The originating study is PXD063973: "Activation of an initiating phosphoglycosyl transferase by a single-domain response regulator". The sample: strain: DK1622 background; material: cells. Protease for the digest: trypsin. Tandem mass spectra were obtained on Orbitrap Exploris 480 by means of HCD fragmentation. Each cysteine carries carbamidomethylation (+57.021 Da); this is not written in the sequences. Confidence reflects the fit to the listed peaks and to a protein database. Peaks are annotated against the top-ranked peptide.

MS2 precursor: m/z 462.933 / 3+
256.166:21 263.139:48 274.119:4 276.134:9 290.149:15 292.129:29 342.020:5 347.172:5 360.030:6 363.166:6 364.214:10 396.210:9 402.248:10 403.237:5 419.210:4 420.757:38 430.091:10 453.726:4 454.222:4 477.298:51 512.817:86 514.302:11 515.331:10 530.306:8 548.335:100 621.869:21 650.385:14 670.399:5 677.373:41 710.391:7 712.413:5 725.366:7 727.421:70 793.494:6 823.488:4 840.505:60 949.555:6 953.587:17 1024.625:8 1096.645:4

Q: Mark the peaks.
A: y5 (514.302), y6 +R (670.399), y7 +G (727.421), y7(2+) (364.214), y8 +I (840.505), y8(2+) (420.757), y9 +L (953.587), y9(2+) (477.298), y10 +A (1024.625), y10(2+) (512.817), y11(2+) +A (548.335), y12(2+) +F (621.869), y13(2+) +G (650.385), b3 +SGF (292.129), b4 +A (363.166), y7-NH3 (710.391), b3-H2O (274.119), int(AAL) (256.166), int(GFA) (276.134), int(FAA) (290.149), int(GFAA) (347.172), int(FAAL) (403.237)

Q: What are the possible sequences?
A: SGFAALIGRPNVGK
Est. probability: 99%

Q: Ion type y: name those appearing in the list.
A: y5, y6, y7, y8, y9, y10, y11, y12 and y13.